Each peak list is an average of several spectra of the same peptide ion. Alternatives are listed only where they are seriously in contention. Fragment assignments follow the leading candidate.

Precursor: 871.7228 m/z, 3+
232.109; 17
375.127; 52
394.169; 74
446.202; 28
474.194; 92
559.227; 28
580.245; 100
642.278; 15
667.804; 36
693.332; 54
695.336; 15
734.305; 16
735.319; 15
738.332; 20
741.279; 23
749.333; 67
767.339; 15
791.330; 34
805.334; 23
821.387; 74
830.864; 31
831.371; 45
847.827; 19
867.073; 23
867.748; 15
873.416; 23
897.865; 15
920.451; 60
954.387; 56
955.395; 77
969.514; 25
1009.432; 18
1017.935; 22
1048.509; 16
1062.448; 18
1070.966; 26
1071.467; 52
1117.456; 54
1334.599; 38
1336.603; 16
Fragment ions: 232.109 is a2, 375.127 is b3, 394.169 is y3, 446.202 is a4, 474.194 is b4, 580.245 is y4, 693.332 is y5, 734.305 is b6, 735.319 is b6 isotope, 791.330 is b7, 821.387 is y6, 920.451 is y7, 954.387 is b8, 1048.509 is y8, 1117.456 is b9
Call: C[Carbamidomethyl]VDVPYGYYYNGNQVQLWSC[Carbamidomethyl]K [0.99]
Chemical formula: C118H165N29O35S2
Monoisotopic mass: 2612.1464 Da
Matched intensity: 51%
Cleavages seen: 12 of 20
Stretches of unproven order: C1-D3, P5-Y6, Y10-N13, S19-K21

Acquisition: Sample organism: Zea mays. Fragmentation method: CID.